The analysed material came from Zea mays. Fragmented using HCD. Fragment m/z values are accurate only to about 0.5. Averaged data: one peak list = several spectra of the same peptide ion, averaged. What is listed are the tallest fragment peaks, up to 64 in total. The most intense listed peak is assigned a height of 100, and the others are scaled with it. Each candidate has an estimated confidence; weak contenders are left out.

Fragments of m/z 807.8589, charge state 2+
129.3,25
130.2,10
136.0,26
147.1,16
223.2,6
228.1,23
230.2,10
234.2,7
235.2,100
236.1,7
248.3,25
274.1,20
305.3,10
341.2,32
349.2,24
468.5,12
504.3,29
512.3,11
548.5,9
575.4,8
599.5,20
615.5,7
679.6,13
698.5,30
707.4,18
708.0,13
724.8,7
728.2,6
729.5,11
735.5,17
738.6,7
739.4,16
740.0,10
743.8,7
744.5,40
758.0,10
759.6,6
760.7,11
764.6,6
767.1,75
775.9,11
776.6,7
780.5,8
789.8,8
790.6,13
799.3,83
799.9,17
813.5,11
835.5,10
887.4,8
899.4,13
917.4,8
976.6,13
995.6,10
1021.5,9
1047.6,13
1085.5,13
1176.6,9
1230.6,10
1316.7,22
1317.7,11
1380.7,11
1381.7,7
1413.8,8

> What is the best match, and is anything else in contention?
- HPGM[+15.9949]EAYDVSYTTK (prob. 0.99)

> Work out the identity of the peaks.
mz,ion
136.0,Y immonium
147.1,y1
230.2,y2-H2O
235.2,b2
248.3,y2
274.1,b3-H2O
349.2,y3
512.3,y4
599.5,y5
698.5,y6
739.4,y13(2+)
799.3,p-H2O(2+)
813.5,y7
899.4,b8-H2O
917.4,b8
976.6,y8
1047.6,y9
1085.5,b10-H2O
1176.6,y10
1380.7,y12
1381.7,y12 iso1